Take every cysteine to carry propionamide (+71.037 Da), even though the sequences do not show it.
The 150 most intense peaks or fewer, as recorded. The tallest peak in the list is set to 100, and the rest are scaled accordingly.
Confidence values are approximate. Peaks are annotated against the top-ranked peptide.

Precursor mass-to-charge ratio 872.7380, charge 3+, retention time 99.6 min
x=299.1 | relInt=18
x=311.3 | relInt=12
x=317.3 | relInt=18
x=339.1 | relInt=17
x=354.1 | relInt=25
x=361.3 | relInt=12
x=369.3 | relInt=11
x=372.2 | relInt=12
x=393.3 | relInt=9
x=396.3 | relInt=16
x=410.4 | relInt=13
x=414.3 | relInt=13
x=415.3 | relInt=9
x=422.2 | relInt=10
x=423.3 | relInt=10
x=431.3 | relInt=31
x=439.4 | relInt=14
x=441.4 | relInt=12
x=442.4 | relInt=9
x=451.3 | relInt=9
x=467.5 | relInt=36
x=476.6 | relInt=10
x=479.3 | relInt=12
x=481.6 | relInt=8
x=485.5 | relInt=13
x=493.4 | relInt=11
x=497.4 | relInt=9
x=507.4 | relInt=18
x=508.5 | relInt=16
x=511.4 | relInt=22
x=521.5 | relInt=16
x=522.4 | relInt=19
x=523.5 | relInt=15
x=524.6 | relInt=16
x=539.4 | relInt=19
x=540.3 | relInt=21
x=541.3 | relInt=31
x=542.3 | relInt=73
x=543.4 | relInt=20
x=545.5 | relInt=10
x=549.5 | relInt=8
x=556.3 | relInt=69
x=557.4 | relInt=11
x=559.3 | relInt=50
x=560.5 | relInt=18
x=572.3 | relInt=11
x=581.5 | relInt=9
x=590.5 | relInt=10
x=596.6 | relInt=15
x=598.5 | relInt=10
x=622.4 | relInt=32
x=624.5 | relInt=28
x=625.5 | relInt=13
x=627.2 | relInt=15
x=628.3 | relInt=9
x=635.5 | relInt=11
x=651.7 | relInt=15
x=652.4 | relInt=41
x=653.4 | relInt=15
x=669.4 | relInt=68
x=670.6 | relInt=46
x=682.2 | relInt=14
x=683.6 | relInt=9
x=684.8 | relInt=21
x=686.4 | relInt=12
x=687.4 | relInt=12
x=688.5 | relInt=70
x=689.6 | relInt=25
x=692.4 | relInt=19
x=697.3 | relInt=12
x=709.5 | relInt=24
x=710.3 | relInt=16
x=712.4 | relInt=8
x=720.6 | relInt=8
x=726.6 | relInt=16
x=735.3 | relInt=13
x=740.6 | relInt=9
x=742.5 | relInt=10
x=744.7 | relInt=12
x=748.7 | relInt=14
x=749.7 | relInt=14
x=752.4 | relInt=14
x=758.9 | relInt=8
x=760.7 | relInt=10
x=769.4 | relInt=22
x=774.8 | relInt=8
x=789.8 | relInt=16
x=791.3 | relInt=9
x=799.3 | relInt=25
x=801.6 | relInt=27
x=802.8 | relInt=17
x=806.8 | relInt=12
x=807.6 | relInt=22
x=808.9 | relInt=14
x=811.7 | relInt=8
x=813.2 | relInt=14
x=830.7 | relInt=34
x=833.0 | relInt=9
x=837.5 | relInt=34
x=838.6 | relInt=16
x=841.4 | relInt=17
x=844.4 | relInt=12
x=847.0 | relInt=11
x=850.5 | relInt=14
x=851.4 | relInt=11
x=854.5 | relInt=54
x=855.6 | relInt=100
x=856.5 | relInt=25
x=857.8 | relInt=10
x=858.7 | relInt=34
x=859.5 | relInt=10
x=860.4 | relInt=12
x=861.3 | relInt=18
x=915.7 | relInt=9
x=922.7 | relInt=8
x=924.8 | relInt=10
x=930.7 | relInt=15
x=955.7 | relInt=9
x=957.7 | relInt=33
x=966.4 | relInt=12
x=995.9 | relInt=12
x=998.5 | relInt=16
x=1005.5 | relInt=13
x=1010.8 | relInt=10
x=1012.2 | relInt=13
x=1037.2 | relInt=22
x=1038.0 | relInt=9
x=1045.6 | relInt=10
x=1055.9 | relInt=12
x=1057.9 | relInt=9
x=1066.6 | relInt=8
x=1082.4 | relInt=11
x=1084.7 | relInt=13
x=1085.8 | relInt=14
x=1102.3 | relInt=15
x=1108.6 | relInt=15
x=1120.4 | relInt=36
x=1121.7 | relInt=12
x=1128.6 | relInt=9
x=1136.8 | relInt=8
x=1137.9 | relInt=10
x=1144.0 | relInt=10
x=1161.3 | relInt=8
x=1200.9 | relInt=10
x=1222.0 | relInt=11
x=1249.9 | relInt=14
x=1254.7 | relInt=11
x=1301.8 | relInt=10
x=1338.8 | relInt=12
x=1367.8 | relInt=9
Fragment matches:
y2 +WR: 361.3
y4 +NF: 622.4
y5 +F: 769.4
y7 +ST: 957.7
y8 +Y: 1120.4
b5: 572.3
b6 +N: 686.4
b12: 1254.7
b13 +L: 1367.8
b15²⁺ +EY: 830.7
b17²⁺ +ST: 924.8
b20²⁺ +FNF: 1128.6
b6-NH3: 669.4
ID: ADQEKNPEGDGLLEYSTFNFWR
Match confidence: 99%
Theoretical neutral mass: 2615.1928 Da | Precursor mass error: -0.3 ppm | Intensity explained: 11% | Backbone bonds with an ion: 9 of 21 | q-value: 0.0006 | Precursor neutral mass: 2615.192 Da | Peptide ends: one end was not made by the enzyme | Residues the ladder does not order: A1-K5, P7-L12, S16-T17, N19-F20, W21-R22

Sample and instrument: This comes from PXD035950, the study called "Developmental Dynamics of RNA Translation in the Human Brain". The analysed material came from Homo sapiens. Sample conditions: material: neurons. Digest: trypsin. Tandem mass spectra were obtained on LTQ Orbitrap Velos by means of CID fragmentation. Fragment m/z values are accurate only to about 0.5.